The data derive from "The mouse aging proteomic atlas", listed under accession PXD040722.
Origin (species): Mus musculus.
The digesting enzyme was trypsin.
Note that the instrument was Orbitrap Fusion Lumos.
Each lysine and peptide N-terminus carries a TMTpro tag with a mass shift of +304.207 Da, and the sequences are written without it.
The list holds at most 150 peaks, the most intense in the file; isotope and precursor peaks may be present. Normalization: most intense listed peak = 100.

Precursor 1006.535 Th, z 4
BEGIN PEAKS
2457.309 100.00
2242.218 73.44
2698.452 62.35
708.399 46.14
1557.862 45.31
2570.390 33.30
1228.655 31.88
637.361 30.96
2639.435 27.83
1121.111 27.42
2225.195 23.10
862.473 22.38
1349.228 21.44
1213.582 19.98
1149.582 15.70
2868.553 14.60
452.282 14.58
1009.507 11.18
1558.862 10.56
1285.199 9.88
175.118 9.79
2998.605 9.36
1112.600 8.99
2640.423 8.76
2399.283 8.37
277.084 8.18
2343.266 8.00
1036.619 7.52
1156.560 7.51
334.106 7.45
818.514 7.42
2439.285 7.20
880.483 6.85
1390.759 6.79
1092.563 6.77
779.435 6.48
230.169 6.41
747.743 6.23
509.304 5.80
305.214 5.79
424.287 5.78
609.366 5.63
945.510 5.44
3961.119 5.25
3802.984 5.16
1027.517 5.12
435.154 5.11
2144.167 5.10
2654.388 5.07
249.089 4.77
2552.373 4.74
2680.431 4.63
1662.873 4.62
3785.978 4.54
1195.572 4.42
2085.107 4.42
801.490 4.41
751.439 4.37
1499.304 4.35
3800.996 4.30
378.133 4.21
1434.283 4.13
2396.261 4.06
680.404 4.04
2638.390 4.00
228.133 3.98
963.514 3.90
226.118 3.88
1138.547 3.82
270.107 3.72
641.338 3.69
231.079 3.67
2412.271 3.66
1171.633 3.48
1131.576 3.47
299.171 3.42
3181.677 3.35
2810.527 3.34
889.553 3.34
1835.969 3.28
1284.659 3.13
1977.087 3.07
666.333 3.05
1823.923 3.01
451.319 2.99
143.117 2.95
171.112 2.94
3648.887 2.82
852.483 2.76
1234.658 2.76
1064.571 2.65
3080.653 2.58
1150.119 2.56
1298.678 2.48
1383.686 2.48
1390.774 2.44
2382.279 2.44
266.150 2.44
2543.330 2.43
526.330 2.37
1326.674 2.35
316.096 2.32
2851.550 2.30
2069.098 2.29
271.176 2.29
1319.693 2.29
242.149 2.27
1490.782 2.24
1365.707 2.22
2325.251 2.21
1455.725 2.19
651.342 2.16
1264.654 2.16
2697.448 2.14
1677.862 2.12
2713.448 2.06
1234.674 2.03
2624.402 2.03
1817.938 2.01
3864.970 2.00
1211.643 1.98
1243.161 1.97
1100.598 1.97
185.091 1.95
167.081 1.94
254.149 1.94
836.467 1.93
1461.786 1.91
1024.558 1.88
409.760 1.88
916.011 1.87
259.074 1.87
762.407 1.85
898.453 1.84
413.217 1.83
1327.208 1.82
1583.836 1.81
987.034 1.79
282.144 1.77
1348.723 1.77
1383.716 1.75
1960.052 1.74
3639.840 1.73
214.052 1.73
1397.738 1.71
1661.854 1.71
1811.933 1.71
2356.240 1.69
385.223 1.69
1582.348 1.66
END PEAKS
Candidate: FGQAATM(+15.99)EGIGAIGGTPPAFNRPAPGAEFAPNKR
Reliability: very high
Other contenders: none close
Modifications: oxidation on M7; Chemical formula: C167[13C]14H282N46[15N]4O51S; Intensity explained: 43%; Protein match: Non-POU domain-containing octamer-binding protein (Nono, Q99K48); Location: 437-470; Species: Mus musculus; Measured neutral mass: 4022.111 Da
Fragment matches: 175.118: y1 | 226.118: internal-APG | 228.133: internal-GIG | 242.149: internal-IGA | 266.150: internal-PPA | 299.171: internal-GIGA | 305.214: tag ion | 316.096: internal-M(+15.99)EG-H2O | 334.106: internal-M(+15.99)EG | 378.133: internal-TM(+15.99)E | 409.760: y4++ | 413.217: internal-PPAF | 424.287: a1 | 435.154: internal-TM(+15.99)EG | 452.282: b1 | 509.304: b2 | 609.366: a3 | 637.361: b3 | 680.404: a4 | 708.399: b4 | 747.743: y18+++ | 751.439: a5 | 762.407: b5-NH3 | 779.435: b5 | 801.490: y4-NH3 | 818.514: y4 | 852.483: a6 | 862.473: b6-H2O | 880.483: b6 | 889.553: y5 | 963.514: b7-CH4SO | 1009.507: b7-H2O | 1027.517: b7 | 1036.619: y6 | 1092.563: b8-CH4SO | 1112.600: y18-NH3++ | 1121.111: y18++ | 1138.547: b8-H2O | 1149.582: b9-CH4SO | 1156.560: b8 | 1171.633: y19++ | 1195.572: b9-H2O | 1213.582: b9 | 1228.655: y21++ | 1285.199: y22++ | 1298.678: a10 | 1319.693: b11-CH4SO | 1326.674: b10 | 1349.228: y24++ | 1365.707: b25++ | 1383.686: b11 | 1390.774: y10 | 1434.283: y26++ | 2144.167: y17 | 2325.251: y19-NH3 | 2399.283: y20 | 2439.285: y21-NH3 | 2552.373: y22-NH3 | 2680.431: y24-NH3 | 2697.448: y24 | 2810.527: y25